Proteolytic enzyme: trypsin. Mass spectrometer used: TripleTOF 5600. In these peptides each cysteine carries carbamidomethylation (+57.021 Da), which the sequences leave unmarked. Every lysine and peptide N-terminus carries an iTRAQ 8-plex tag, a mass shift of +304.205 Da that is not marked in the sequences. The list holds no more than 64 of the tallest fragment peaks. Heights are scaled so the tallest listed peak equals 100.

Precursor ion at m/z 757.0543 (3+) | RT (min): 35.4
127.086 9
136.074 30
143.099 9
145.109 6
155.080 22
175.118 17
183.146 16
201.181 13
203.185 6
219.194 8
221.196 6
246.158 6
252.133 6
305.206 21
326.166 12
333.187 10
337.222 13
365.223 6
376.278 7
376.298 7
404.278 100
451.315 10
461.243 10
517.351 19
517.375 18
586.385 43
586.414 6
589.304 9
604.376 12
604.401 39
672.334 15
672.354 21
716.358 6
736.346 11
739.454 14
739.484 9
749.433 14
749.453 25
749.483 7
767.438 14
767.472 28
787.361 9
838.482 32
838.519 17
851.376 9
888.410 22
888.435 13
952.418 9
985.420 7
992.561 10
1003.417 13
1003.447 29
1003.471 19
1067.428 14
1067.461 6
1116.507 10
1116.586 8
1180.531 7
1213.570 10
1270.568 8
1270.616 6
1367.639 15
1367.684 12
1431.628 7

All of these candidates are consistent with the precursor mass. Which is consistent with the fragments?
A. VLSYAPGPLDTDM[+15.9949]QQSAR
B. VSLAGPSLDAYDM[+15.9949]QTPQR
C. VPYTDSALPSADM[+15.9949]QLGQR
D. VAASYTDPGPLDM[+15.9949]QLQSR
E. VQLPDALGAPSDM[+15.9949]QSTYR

VLSYAPGPLDTDM[+15.9949]QQSAR, listed as A. Looking at matched b and y ions, we get 17 for A, 3 for B, 2 for C, 2 for D and 3 for E.

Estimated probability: 99%
Annotated peaks: 127.086 internal-PG-CO, 136.074 Y immonium, 155.080 internal-PG, 175.118 y1, 246.158 y2, 252.133 internal-PGP, 333.187 y3, 404.278 b1, 461.243 y4, 517.375 b2, 586.385 b3-H2O, 589.304 y5, 604.401 b3, 736.346 y6, 749.453 b4-H2O, 767.472 b4, 838.482 b5, 851.376 y7, 888.410 y8-CH4SO, 952.418 y8, 992.561 b7, 1003.447 y9-CH4SO, 1067.428 y9, 1180.531 y10, 1213.570 y11-CH4SO, 1431.628 y13